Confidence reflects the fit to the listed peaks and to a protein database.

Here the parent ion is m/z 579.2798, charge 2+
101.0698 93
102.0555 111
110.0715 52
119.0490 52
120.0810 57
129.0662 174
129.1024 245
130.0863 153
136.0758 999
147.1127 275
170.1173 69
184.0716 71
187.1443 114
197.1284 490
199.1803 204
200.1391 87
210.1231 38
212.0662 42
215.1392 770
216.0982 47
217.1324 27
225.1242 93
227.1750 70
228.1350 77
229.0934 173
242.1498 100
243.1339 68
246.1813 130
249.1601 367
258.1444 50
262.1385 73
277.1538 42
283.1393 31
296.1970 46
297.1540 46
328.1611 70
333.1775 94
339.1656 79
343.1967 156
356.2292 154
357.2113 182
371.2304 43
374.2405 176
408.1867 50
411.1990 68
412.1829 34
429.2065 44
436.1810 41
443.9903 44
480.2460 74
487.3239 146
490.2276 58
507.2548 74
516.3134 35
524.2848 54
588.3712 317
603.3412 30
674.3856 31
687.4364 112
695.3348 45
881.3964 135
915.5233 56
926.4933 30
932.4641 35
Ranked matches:
  YLADNTFADK (0.99)
Chemical formula: C52H76N12O18; Calculated monoisotopic mass: 1156.5401 Da; Precursor mass error: +4.3 ppm; Source protein: F420-0--gamma-glutamyl ligase (FUT82_04200, A0A0B7GWU1); Location: 320-329; Neutral mass: 1156.545 Da; Order not fixed by the main ion series: Y1-L2, A3-D4, N5-T6
Labelled peaks: 136.0758: Y immonium | 249.1601: a2 | 147.1127: y1 | 129.1024: y1-H2O | 130.0863: y1-NH3 | 881.3964: y8 | 333.1775: y3 | 339.1656: y6-H2O++ | 480.2460: y4 | 262.1385: y2 | 120.0810: F immonium | 695.3348: y6 | 277.1538: b2
Likely also present: EINNVTIQVK [z=2] - 243.1339: b2 | 246.1813: y2 | 374.2405: y3 | 487.3239: y4 | 588.3712: y5 | 687.4364: y6 | 915.5233: y8

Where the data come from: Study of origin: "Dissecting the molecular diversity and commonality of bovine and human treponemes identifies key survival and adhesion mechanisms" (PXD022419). Sample conditions: material: cell pellet. The protease used was trypsin. Run on Q Exactive.